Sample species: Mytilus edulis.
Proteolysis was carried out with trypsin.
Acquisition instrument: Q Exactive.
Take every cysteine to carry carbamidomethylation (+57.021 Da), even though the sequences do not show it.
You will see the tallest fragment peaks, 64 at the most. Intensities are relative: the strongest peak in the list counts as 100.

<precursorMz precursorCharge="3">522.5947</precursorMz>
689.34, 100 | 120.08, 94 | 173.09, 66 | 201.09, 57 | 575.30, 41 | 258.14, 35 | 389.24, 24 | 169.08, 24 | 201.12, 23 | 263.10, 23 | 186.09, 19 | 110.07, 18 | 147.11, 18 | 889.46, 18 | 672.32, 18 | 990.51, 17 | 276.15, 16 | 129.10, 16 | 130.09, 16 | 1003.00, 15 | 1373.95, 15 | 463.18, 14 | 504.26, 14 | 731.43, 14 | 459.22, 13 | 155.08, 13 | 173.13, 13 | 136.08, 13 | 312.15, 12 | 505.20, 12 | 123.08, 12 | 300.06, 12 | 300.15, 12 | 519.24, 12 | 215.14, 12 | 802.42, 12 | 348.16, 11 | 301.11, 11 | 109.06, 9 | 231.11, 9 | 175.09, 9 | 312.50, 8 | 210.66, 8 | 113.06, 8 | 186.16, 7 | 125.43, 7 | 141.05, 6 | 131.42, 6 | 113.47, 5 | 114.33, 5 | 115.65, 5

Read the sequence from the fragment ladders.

Precursor m/z 522.5947, charge 3+, neutral mass 1564.762 Da.

y series, reading in from the C-terminus, initial value water plus a proton (19.018):
y1 147.11: +128.09 = K
y2 276.15: +129.04 = E
y3 389.24: +113.09 = L/I
y4 504.26: +115.02 = D
y5 575.30: +71.04 = A
y6 689.34: +114.04 = N
y7 802.42: +113.08 = L/I
y8 889.46: +87.04 = S
y9 990.51: +101.05 = T
From: last y ion; to: whole peptide (MH+); difference: 575.26 = a stretch of undetermined residues

The b ions, taken from the N-terminus, build up from a proton (1.007):
b2 201.09: +200.08 = a gap that may be A + E (this step gives no order)
b3 348.16: +147.07 = F
b4 463.18: +115.02 = D

Across the two ladders, b 463.18 to the complement of y 990.51: 113.09 = L/I

From these steps alone: [gap 200.08]FDLTSLNADLEK. Mass does not tell L from I, so L stands for either.

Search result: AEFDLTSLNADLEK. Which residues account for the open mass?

Gap 200.08 -> AE (200.080)
Peptide mass: 1564.762 Da (calculated).

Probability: 99%
Peak labels: y6 = 689.34, imm. F = 120.08, a2 = 173.09, b2 = 201.09, y5 = 575.30, y2-H2O = 258.14, y3 = 389.24, int. SL = 201.12, int. FD = 263.10, int. NA = 186.09, y1 = 147.11, y8 = 889.46, y6-NH3 = 672.32, y9 = 990.51, y2 = 276.15, y1-H2O = 129.10, y1-NH3 = 130.09, b4 = 463.18, y4 = 504.26, int. SL-CO = 173.13, int. ADL = 300.15, int. LT = 215.14, y7 = 802.42, b3 = 348.16, int. NAD = 301.11